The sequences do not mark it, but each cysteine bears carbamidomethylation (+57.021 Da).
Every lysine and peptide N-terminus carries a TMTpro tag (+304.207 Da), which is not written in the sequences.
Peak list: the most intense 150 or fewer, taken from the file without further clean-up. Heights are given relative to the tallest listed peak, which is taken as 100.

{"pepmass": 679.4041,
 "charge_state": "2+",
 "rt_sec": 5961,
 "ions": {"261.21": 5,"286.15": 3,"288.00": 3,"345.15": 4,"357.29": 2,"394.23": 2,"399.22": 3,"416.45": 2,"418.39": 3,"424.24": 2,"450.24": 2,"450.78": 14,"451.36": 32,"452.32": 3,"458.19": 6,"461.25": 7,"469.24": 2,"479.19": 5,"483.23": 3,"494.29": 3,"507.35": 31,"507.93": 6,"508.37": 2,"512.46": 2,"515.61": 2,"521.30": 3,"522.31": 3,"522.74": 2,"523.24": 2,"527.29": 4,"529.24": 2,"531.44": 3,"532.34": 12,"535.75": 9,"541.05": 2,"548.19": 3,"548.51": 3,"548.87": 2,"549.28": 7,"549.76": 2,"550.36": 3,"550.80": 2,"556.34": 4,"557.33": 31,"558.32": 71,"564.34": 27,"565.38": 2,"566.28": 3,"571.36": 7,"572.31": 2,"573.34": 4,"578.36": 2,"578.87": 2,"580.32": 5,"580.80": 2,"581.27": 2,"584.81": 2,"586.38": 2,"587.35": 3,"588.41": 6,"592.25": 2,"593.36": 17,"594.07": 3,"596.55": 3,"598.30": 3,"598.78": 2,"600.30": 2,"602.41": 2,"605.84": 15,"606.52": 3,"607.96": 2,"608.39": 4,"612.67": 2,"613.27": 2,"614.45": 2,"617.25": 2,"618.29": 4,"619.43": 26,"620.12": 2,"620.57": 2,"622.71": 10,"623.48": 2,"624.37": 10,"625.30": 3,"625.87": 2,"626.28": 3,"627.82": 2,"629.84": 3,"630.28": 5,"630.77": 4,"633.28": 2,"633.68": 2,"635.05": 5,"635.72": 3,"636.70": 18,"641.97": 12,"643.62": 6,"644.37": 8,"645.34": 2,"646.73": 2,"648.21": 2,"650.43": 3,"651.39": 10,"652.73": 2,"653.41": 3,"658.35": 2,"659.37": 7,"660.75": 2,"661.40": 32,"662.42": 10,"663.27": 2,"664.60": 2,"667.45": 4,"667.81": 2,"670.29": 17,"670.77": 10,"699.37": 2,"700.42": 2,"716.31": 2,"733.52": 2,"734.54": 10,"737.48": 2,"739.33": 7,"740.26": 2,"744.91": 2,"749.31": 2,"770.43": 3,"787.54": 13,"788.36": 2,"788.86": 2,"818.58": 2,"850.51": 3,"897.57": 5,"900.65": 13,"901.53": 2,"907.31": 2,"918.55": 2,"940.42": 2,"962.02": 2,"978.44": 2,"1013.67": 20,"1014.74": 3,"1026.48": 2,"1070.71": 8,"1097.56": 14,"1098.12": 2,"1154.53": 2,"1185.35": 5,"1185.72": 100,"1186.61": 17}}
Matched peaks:
345.15	y4+
458.19	y5+
699.37	y8+
770.43	y9+
418.39	b1+
588.41	b3+
659.37	b4+
787.54	b6+
900.65	b7+
1013.67	b8+
1070.71	b9+
1185.72	b10+
624.37	y7-H2O+
670.29	precursor-H2O++
625.30	y7-H2O+ iso1
788.36	b6+ iso1
901.53	b7+ iso1
1014.74	b8+ iso1
1186.61	b10+ iso1
Peptide matches:
1. LGIAGALLGDPG [0.99]
Mods: only the fixed ones | Elemental formula: C55[13C]7H105N13[15N]2O18 | Calculated monoisotopic mass: 1356.7938 Da | Precursor mass error: -0.1 ppm | Backbone bonds with an ion: 8 of 11 | From protein: Putative ABC transporter ATP-binding protein (KY5_0647, A0A291Q2E5) | Position in protein: 136-147 | Observed mass: 1356.794 Da | Cleavage: one end was not made by the enzyme

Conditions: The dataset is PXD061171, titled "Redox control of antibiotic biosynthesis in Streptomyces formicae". Organism of origin: Streptomyces formicae. Recorded for this sample: material: whole-cell biomass; medium: SFM agar; time: 5 days growth. The protein sample was treated with trypsin for digestion. Instrument: Orbitrap Eclipse, CID. MS2 resolution: low (0.5 m/z tolerance).